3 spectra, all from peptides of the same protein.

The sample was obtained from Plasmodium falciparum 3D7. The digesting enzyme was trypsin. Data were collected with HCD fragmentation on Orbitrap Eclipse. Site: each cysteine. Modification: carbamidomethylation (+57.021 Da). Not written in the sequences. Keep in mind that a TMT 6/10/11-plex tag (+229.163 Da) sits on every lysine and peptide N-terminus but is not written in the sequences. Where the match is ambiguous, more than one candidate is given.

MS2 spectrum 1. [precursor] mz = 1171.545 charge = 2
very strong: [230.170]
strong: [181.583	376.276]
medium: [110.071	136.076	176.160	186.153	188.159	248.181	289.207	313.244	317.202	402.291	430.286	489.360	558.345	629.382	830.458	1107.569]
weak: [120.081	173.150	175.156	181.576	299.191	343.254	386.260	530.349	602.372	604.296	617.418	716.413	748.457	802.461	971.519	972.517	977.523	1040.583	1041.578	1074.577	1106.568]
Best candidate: SIQASNFEPS(+79.97)GS(+79.97)MQLK (99%)
Marked peaks:
* 376.28 = y1
* 489.36 = y2
* 617.42 = y3
* 748.46 = y4
* 317.20 = b1
* 430.29 = b2
* 558.35 = b3
* 629.38 = b4
* 716.41 = b5
* 830.46 = b6
* 977.52 = b7
* 1106.57 = b8
* 289.21 = a1
* 402.29 = a2
* 530.35 = a3
* 802.46 = a6
* 120.08 = immonium F
* 230.17 = whole tag

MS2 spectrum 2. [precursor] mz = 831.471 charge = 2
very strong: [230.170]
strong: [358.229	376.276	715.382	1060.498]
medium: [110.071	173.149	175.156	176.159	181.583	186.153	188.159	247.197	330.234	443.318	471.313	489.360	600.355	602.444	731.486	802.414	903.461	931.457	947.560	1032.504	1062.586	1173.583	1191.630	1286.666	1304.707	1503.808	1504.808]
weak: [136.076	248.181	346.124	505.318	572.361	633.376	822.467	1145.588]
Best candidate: QIEDSEEIIK (99%)
Marked peaks:
* 376.28 = y1
* 489.36 = y2
* 602.44 = y3
* 731.49 = y4
* 947.56 = y6
* 1062.59 = y7
* 1191.63 = y8
* 1304.71 = y9
* 358.23 = b1
* 471.31 = b2
* 600.36 = b3
* 715.38 = b4
* 802.41 = b5
* 931.46 = b6
* 1060.50 = b7
* 1173.58 = b8
* 1286.67 = b9
* 330.23 = a1
* 443.32 = a2
* 572.36 = a3
* 903.46 = a6
* 1032.50 = a7
* 1145.59 = a8
* 822.47 = prec-18^2+
* 346.12 = internal SEE
* 230.17 = whole tag

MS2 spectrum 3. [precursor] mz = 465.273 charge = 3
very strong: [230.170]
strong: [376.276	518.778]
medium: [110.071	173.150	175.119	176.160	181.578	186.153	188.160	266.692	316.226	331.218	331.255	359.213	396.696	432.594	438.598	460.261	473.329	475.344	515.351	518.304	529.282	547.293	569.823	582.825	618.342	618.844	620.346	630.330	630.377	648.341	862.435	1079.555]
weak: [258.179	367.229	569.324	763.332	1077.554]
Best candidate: ETSTVDRK (99%)
Marked peaks:
* 376.28 = y1
* 266.69 = y2^2+
* 518.30 = y7^2+
* 359.21 = b1
* 460.26 = b2
* 547.29 = b3
* 648.34 = b4
* 862.44 = b6
* 515.35 = y2-17
* 258.18 = y2-17^2+
* 630.38 = y3-17
* 529.28 = b3-18
* 630.33 = b4-18
* 331.22 = a1
* 620.35 = a4
* 230.17 = whole tag

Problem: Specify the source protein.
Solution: Inner membrane complex protein 1c, putative (PF3D7_1003600, Q8IK01).

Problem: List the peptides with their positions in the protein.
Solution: ETSTVDRK (21-28), QIEDSEEIIK (142-151), SIQASNFEPSGSMQLK (248-263).

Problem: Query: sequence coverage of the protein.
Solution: covered=34; length=281 residues; coverage=12%